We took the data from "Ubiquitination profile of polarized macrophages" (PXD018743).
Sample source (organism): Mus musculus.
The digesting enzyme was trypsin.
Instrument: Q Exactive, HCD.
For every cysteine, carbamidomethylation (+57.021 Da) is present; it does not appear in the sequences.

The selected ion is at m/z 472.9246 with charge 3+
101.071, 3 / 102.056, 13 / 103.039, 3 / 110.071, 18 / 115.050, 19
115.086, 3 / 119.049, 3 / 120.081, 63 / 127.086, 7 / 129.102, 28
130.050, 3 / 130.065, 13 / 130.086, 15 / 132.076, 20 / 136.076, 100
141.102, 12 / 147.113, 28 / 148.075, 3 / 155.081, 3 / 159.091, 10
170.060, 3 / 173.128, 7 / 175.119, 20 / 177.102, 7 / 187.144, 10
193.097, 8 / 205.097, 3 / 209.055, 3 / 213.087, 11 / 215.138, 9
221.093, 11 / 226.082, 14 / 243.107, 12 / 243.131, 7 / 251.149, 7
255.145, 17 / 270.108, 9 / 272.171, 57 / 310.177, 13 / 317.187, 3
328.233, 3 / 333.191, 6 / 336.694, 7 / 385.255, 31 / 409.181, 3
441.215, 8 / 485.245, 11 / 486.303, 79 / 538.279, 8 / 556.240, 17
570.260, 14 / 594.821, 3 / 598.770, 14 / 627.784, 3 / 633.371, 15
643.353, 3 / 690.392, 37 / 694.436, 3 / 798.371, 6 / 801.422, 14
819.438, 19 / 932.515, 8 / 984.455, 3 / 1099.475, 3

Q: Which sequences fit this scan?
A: NQK[GG]LEGFTLPR
Assignment confidence: 0.99
Other candidates: none found

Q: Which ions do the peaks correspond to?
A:
175.119: y1
272.171: y2
385.255: y3
486.303: y4
633.371: y5
317.187: y5++
690.392: y6
819.438: y7
932.515: y8
243.107: b2
485.245: b3
255.145: y2-NH3
336.694: y6-H2O++
801.422: y7-H2O
643.353: y10-NH3++
226.082: b2-NH3
177.102: int. GF-CO
187.144: int. TL-CO
205.097: int. GF
215.138: int. TL
101.071: immonium Q
102.056: immonium E
120.081: immonium F

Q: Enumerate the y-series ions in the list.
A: y1, y2, y3, y4, y5, y6, y7 and y8.

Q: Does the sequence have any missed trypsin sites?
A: None.

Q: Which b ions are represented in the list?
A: b2 and b3.